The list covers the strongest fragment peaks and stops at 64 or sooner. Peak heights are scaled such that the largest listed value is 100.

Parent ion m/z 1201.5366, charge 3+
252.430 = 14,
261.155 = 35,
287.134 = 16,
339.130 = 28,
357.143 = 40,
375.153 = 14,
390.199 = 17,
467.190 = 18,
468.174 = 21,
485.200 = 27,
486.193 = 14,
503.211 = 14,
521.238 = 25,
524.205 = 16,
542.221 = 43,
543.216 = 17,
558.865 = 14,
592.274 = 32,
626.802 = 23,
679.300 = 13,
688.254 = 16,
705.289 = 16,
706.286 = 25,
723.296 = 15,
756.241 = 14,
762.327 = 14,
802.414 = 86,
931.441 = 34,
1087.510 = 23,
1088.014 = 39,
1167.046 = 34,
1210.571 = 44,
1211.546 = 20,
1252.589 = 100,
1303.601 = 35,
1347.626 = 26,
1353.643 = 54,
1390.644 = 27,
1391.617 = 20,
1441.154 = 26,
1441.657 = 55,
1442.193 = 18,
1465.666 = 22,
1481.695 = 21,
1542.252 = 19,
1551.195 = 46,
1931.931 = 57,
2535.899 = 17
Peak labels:
mz,ion
261.155,y2 +NK
390.199,y3 +E
521.238,y4 +M
592.274,y5 +A
802.414,y7 +PI
931.441,y8 +E
1252.589,y11 +PHS
626.802,y11^2+
1353.643,y12 +T
1481.695,y13 +Q
1087.510,y20^2+
375.153,b4
503.211,b5 +Q
723.296,b7 +GY
357.143,b4-18
485.200,b5-18
542.221,b6-18
705.289,b7-18
287.134,internal GTQ
1088.014,y20^2+ isotope
Best candidate: ESGTQGYTSSWSSASGVANTYQTPHSEPIAMENK
Match probability: 0.90
Competing matches: -
Calculated monoisotopic mass: 3601.5903 Da
Mass error: -0.7 ppm
Matched intensity: 49%
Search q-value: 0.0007
Neutral mass: 3601.588 Da

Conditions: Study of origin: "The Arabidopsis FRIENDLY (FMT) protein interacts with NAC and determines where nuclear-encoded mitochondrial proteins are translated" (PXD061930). The sample derives from Arabidopsis thaliana. Conditions of this sample: material: seedlings; time: 8 days growth, 6 h biotin labelling; medium: liquid medium; extract: streptavidin-purified biotinylated proteins, on-bead trypsin digest. Protease used: trypsin. MS instrument: Q Exactive Plus.